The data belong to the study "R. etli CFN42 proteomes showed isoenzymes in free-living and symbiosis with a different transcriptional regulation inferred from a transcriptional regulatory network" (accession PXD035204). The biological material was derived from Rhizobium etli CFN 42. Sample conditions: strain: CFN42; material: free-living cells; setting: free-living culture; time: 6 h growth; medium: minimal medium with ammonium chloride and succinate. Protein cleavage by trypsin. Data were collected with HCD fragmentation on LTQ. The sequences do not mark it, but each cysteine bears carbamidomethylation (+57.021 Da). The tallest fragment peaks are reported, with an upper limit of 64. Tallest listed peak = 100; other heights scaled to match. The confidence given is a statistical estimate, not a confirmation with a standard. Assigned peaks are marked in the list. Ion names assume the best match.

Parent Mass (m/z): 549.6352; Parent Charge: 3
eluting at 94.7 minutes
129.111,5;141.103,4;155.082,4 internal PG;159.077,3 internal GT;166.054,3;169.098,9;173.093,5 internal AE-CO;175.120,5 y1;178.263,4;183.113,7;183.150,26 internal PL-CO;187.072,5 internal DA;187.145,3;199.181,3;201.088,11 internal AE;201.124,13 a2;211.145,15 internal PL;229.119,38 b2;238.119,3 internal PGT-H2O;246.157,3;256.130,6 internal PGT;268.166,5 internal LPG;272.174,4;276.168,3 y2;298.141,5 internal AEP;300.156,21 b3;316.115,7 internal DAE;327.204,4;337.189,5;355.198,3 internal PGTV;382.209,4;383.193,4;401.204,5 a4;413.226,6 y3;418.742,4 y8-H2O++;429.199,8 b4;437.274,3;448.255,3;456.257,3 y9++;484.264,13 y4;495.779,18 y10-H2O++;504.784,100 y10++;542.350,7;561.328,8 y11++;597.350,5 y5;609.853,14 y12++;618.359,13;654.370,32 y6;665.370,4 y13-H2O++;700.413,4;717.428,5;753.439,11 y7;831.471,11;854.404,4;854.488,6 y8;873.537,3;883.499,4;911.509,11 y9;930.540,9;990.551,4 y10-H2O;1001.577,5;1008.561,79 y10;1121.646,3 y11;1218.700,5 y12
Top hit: LDAEPLPGTVGIAHTR
Match probability: 99%
Modifications: none
Elemental formula: C72H119N21O23
Precursor error: +3.0 ppm
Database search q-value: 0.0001
Stretches of unproven order: L1-D2